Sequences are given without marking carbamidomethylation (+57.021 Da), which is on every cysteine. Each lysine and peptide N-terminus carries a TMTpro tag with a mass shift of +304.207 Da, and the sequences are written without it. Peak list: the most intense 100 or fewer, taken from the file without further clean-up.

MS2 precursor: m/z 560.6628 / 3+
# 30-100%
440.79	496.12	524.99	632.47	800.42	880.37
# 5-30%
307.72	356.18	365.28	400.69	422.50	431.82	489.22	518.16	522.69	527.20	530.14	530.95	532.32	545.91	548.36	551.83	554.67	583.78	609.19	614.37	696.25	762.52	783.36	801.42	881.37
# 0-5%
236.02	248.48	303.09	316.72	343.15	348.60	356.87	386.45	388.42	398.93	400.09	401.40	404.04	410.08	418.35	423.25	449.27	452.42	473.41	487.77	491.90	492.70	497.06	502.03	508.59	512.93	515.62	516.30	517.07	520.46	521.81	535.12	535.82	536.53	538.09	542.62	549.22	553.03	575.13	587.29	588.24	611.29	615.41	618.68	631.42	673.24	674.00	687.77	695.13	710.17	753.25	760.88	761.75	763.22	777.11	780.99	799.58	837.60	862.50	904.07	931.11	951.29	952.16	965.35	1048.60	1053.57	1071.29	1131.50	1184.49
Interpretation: LITPAPSSLPHSR - very high
Formula: C69[13C]7H127N19[15N]2O21
Intensity explained: 59%
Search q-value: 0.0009
Protein's organism: Homo sapiens
Precursor neutral mass: 1678.967 Da
Stretches of unproven order: L1-I2, P4-A5, P10-R13
Peak labels: [(348.60, "y6^2"), (440.79, "y8^2"), (449.27, "b6^2"), (496.12, "y4"), (497.06, "y4+i"), (524.99, "y10^2"), (527.20, "b8-H2O^2"), (554.67, "prec-H2O^3"), (575.13, "y11^2"), (583.78, "b9-H2O^2"), (609.19, "y5"), (614.37, "b3-H2O"), (615.41, "b3-H2O+i"), (632.47, "b10-H2O^2 or b3"), (696.25, "y6"), (783.36, "y7"), (800.42, "b5"), (801.42, "b5+i"), (880.37, "y8"), (881.37, "y8+i")]

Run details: Biological source: Homo sapiens. The study asks how extracellular matrix remodelling in heart failure changes the RNA-binding protein hnRNPC, its localisation to the sarcomeric Z-disk, and alternative splicing. The proteomics part uses hnRNPC immunoprecipitation and TMT-labelled quantitative proteomics. The protease here was trypsin. Note that the data were acquired on Orbitrap Fusion Lumos with CID fragmentation. Fragment tolerance: 0.5 m/z.